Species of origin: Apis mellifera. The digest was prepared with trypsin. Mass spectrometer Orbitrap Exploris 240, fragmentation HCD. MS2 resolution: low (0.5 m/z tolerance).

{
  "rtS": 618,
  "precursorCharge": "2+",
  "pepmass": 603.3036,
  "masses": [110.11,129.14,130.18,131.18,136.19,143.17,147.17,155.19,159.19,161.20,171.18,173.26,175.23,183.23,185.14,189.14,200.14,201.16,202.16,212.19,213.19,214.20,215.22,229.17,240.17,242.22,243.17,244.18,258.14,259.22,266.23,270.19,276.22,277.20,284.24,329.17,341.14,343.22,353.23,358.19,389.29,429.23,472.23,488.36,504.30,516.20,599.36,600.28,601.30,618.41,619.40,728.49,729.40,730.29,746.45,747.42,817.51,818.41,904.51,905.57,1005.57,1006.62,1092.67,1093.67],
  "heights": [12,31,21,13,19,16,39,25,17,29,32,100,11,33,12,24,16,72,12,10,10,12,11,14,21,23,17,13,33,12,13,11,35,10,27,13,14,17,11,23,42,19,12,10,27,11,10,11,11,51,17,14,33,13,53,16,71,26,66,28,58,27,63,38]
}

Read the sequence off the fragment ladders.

Precursor m/z = 603.3036, charge = 2+, neutral mass = 1204.593 Da.

The y-ion series, read from the C-terminus, with a start of 19.018 (water plus a proton):
y1 147.17: +128.15 = K/Q
y2 276.22: +129.05 = E
y4 504.30: +228.08 = a gap that may be D + L/I, or E + V, or M + P, or N + N (this step gives no order)
y5 618.41: +114.11 = N
y6 746.45: +128.04 = K/Q
y7 817.51: +71.06 = A
y8 904.51: +87.00 = S
y9 1005.57: +101.06 = T
y10 1092.67: +87.10 = S
Step from the last y ion to MH+: 112.93 = L/I

What the steps support is LSTSA(K/Q)N[gap 228.08]E(K/Q); they leave the rest open. Leu and Ile weigh the same, so both are written L.

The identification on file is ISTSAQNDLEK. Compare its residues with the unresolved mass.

228.08 Da is DL, whose residues add up to 228.111.
Its calculated mass is 1204.594 Da, and the precursor gives 1204.593.

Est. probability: 99%
Ion assignments:
* 173.26 = a2
* 201.16 = b2
* 817.51 = y7
* 904.51 = y8
* 1092.67 = y10
* 1005.57 = y9
* 746.45 = y6
* 618.41 = y5
* 389.29 = y3 or b4
* 147.17 = y1
* 1093.67 = y10 isotope
* 276.22 = y2
* 183.23 = b2-H2O
* 129.14 = y1-H2O
* 905.57 = y8 isotope
* 504.30 = y4
* 1006.62 = y9 isotope
* 284.24 = b3-H2O
* 818.41 = y7 isotope
* 619.40 = y5 isotope
* 747.42 = y6 isotope